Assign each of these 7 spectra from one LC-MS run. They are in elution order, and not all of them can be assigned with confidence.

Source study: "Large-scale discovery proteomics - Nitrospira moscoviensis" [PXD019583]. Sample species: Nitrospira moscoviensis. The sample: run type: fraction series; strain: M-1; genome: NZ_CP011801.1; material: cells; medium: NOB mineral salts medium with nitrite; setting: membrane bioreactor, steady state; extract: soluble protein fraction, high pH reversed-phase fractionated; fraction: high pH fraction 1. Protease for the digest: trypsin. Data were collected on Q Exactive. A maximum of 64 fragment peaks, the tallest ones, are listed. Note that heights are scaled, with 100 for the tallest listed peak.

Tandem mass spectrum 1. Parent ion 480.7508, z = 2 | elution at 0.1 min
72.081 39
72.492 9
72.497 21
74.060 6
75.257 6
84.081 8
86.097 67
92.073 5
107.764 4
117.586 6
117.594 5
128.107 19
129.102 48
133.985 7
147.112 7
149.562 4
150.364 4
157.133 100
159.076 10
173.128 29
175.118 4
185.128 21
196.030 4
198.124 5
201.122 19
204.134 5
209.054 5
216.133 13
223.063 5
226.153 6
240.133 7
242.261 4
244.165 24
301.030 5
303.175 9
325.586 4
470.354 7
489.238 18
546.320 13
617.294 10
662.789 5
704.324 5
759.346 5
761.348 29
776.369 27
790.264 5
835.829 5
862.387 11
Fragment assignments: 84.081 = K-NH3 immonium, 86.097 = L/I immonium, 129.102 = y1-H2O+, 147.112 = y1+, 157.133 = a2+, 185.128 = b2+, 226.153 = y2-H2O+, 244.165 = y2+, 546.320 = y5+, 759.346 = y7-NH3+, 776.369 = y7+
Call: ALDDSSKPK
Confidence: moderate
Close rivals: none found

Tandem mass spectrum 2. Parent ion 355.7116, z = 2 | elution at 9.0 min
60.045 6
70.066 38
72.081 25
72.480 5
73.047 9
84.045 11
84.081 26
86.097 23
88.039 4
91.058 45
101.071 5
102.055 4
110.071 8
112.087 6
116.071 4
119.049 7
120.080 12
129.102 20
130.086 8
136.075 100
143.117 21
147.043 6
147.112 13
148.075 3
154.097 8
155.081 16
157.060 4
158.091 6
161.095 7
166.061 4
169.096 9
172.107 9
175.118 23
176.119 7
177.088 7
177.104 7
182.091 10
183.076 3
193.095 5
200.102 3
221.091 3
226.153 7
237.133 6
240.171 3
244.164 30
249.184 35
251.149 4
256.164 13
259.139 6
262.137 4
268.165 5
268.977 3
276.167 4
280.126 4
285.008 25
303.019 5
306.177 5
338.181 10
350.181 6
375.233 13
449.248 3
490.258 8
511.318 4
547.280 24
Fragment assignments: -
Call: none found

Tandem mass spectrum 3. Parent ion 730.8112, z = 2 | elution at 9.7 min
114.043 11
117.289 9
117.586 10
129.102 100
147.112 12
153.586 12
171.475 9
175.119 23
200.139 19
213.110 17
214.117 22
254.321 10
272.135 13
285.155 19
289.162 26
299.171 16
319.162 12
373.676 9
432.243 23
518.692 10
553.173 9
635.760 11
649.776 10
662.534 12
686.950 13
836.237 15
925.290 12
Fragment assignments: -
Call: unassigned

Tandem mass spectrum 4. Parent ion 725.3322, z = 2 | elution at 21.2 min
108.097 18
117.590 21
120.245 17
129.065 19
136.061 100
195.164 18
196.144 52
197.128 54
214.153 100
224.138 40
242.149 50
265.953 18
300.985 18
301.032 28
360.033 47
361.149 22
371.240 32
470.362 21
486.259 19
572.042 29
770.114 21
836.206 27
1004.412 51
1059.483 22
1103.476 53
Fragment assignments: -
Call: no peptide assigned

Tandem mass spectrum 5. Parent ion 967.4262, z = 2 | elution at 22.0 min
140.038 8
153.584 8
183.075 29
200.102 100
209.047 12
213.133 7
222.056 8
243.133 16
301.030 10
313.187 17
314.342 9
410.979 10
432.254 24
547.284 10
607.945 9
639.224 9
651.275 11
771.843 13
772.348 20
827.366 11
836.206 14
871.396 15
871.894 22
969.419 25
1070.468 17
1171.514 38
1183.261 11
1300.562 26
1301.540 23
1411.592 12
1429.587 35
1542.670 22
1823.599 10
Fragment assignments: -
Call: no reliable match

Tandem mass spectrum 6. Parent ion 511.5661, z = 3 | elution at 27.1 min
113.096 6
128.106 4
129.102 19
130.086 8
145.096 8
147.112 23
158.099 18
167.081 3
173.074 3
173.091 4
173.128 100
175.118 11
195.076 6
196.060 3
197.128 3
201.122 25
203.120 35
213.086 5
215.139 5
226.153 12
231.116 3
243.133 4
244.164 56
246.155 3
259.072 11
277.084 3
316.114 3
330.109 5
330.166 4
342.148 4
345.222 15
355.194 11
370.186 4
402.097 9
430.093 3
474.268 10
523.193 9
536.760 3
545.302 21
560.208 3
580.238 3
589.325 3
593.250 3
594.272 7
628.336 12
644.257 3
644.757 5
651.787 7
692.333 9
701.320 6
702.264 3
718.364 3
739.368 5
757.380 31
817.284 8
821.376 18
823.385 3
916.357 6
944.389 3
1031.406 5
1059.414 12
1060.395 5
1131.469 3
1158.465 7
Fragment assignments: 129.102 = y1-H2O+, 130.086 = y1-NH3+, 147.112 = y1+, 203.120 = a2+, 226.153 = y2-H2O+, 231.116 = b2+, 244.164 = y2+, 355.194 = y3-H2O+, 536.760 = y9++, 594.272 = y10++, 651.787 = y11++, 692.333 = y12-H2O++, 701.320 = y12++
Call: MVDDRGDEEIEPK
Confidence: very strong
Close rivals: none found
Protein match: Uncharacterized protein (NITMOv2_1725, A0A0K2GB22)
Protein positions: 145-157

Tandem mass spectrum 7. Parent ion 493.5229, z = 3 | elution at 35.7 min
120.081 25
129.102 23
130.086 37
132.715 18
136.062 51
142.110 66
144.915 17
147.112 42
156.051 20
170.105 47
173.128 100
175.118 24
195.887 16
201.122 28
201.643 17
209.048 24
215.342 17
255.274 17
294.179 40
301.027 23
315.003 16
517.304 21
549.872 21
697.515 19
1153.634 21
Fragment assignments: -
Call: unknown